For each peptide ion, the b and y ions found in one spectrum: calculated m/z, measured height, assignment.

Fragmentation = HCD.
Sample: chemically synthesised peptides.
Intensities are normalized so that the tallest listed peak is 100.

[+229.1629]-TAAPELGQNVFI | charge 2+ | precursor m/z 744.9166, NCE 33
132.102 2 y(1)
279.170 27 y(2)
331.218 3 b(1)
402.255 11 b(2)
473.292 67 b(3)
570.345 1 b(4)
699.387 100 b(5)
812.472 65 b(6)
869.493 32 b(7)
997.552 21 b(8)
1016.541 1 y(9)
1111.594 23 b(9)
1210.663 11 b(10)

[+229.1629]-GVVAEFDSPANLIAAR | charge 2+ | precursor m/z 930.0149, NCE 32
175.119 30 y(1)
246.156 5 y(2)
287.192 30 b(1)
317.193 15 y(3)
386.260 80 b(2)
430.277 5 y(4)
485.328 65 b(3)
543.361 5 y(5)
556.366 40 b(4)
657.404 10 y(6)
685.408 45 b(5)
825.494 20 y(8)
832.477 10 b(6)
912.526 100 y(9)
947.504 60 b(7)
1027.553 10 y(10)
1034.536 20 b(8)
1174.621 20 y(11)
1303.664 15 y(12)
1374.701 25 y(13)
1473.770 15 y(14)

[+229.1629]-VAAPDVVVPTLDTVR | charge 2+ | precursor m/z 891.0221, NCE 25
175.119 13 y(1)
274.187 2 y(2)
329.239 42 b(1)
375.235 29 y(3)
400.276 33 b(2)
471.313 100 b(3)
490.262 2 y(4)
568.366 3 b(4)
683.393 35 b(5)
704.394 1 y(6)
782.461 10 b(6)
801.446 24 y(7)
881.529 21 b(7)
900.515 8 y(8)
980.598 31 b(8)
999.583 9 y(9)
1098.652 28 y(10)
1213.679 2 y(11)
1291.782 1 b(11)
1310.731 68 y(12)
1381.769 17 y(13)
1406.809 12 b(12)
1452.806 30 y(14)
1606.925 3 b(14)

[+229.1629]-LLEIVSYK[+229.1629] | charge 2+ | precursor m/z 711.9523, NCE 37
343.254 71 b(1)
376.276 35 y(1)
456.338 40 b(2)
539.339 30 y(2)
585.381 100 b(3)
626.371 70 y(3)
698.465 60 b(4)
725.440 57 y(4)
797.533 44 b(5)
838.524 38 y(5)
884.565 21 b(6)
967.566 37 y(6)
1047.629 4 b(7)
1080.650 42 y(7)

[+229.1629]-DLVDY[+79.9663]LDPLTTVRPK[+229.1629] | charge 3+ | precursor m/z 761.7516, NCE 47
237.168 2 y(2) 2+
345.197 100 b(1)
364.753 2 y(4) 2+
376.276 18 y(1)
415.276 2 y(5) 2+
458.281 49 b(2)
465.800 4 y(6) 2+
473.328 76 y(2)
522.342 3 y(7) 2+
557.350 25 b(3)
570.869 39 y(8) 2+
629.430 3 y(3)
672.377 67 b(4)
728.498 2 y(4)
829.546 4 y(5)
915.406 12 b(5)
930.593 8 y(6)
1043.677 4 y(7)
1140.730 17 y(8)
1143.517 10 b(7)
1255.757 2 y(9)

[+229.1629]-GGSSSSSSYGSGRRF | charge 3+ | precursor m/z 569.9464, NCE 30
268.159 7 y(4) 2+
287.192 9 b(1)
311.675 7 y(5) 2+
322.187 21 y(2)
340.185 9 y(6) 2+
421.717 19 y(7) 2+
431.245 7 b(3)
465.233 19 y(8) 2+
508.749 18 y(9) 2+
518.277 58 b(4)
552.265 40 y(10) 2+
595.781 9 y(11) 2+
605.309 100 b(5)
639.297 5 y(12) 2+
679.363 9 y(6)
692.341 44 b(6)
693.826 28 b(13) 2+
711.324 14 y(14) 2+
779.373 37 b(7)
866.405 56 b(8)
1086.490 7 b(10)

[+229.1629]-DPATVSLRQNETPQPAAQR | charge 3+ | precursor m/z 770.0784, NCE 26
175.119 35 y(1)
303.178 4 y(2)
345.197 92 b(1)
374.215 5 y(3)
384.212 2 y(7) 2+
442.250 3 b(2)
445.252 3 y(4)
513.287 8 b(3)
535.314 9 b(8) 2+
542.305 25 y(5)
599.343 3 b(9) 2+
614.335 14 b(4)
656.365 4 b(10) 2+
670.363 3 y(6)
698.358 3 y(12) 2+
713.403 15 b(5)
720.886 19 b(11) 2+
754.900 2 y(13) 2+
767.416 37 y(7)
771.410 100 b(12) 2+
798.416 5 y(14) 2+
800.435 13 b(6)
819.936 2 b(13) 2+
847.950 4 y(15) 2+
868.464 21 y(8)
883.965 25 b(14) 2+
898.474 4 y(16) 2+
913.519 5 b(7)
932.492 2 b(15) 2+
933.993 2 y(17) 2+
968.010 8 b(16) 2+
982.519 94 y(18) 2+
997.506 7 y(9)
1003.529 4 b(17) 2+
1067.558 7 b(18) 2+
1111.549 10 y(10)
1239.608 9 y(11)